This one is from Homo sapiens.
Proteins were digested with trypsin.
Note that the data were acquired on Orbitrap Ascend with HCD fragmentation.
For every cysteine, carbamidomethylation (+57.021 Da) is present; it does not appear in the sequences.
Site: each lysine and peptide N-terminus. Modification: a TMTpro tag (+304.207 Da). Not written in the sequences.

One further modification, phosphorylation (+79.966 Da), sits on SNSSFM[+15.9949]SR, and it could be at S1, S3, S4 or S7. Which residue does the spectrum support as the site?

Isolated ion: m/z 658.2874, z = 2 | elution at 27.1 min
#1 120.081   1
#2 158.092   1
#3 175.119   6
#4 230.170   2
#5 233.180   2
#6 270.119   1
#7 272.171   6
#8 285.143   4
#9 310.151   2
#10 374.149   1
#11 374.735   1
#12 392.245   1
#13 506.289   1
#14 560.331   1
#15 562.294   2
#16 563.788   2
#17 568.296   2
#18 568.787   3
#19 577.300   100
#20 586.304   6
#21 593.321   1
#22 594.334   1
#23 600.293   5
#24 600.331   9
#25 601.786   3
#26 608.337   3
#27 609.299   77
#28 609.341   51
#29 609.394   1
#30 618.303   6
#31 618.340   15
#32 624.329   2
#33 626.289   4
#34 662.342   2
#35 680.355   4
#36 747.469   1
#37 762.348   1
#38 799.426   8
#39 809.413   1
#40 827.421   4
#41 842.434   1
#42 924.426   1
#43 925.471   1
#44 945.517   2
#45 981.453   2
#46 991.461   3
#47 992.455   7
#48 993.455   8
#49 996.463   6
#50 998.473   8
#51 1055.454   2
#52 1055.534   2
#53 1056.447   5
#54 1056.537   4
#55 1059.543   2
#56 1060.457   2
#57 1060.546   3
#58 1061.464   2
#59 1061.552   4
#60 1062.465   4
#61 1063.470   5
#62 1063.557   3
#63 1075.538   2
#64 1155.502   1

The modification must be on S7, not on S4, to fit b4+ at 680.355 and b5+ at 827.421. With the modification on S7 there is a fit to b3+ at 593.321, b4+ at 680.355 and b5+ at 827.421; with it on S3 there is not. b3+ at 593.321, b4+ at 680.355 and b5+ at 827.421: consistent with S7, not with S1. S7 is the modified position, so the peptide reads SNSSFM[+15.9949]S[+79.9663]R.

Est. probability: 0.98
Assigned peaks:
120.081 immonium F
158.092 y1-NH3+
175.119 y1+
392.245 b1+
506.289 b2+
593.321 b3+
609.299 p-H3PO4++
626.289 p-CH4SO++
662.342 b4-H2O+
680.355 b4+
799.426 a5+
809.413 b5-H2O+
827.421 b5+